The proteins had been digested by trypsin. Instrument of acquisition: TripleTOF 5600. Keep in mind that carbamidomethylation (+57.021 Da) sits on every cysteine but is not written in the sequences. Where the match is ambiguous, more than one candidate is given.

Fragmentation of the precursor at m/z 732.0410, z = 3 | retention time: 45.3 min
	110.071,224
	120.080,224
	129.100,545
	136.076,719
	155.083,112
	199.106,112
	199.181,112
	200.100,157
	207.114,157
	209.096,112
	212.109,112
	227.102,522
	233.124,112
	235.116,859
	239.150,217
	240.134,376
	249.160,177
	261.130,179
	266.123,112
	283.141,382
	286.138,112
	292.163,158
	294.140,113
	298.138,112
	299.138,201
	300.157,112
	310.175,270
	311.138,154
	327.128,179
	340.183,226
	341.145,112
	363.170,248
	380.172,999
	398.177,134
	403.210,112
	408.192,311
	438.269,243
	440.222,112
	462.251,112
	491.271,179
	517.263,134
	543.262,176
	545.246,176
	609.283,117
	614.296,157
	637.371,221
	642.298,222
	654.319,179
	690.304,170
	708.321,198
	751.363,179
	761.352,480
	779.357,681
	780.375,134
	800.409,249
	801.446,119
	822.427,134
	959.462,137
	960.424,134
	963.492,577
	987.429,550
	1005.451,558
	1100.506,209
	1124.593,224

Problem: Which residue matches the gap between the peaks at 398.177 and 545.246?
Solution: Taking the difference yields 147.069, in agreement with phenylalanine (F), residue mass 147.068.

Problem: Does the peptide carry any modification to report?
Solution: No, there is none to report.

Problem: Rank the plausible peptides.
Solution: HPYFYAPELLYYAQKYK, probability 0.99

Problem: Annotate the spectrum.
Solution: 110.071: imm(H); 120.080: imm(F); 129.100: y(1)-H2O; 136.076: imm(Y); 199.106: int(PE-CO); 227.102: int(PE); 235.116: b(2); 283.141: int(YF-CO); 292.163: y(2)-H2O; 298.138: int(APE); 310.175: y(2); 311.138: int(YF); 380.172: b(3)-H2O; 398.177: b(3); 408.192: int(PYF); 438.269: y(3); 545.246: b(4); 637.371: y(5); 690.304: b(5)-H2O; 708.321: b(5); 761.352: b(6)-H2O; 779.357: b(6); 963.492: y(7); 987.429: b(8)-H2O; 1005.451: b(8); 1100.506: b(9)-H2O

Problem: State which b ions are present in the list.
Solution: b2, b3, b4, b5, b6 and b8.

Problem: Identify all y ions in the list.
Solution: y2, y3, y5 and y7.

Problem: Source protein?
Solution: Albumin (ALB, P49065), residues 170 to 186.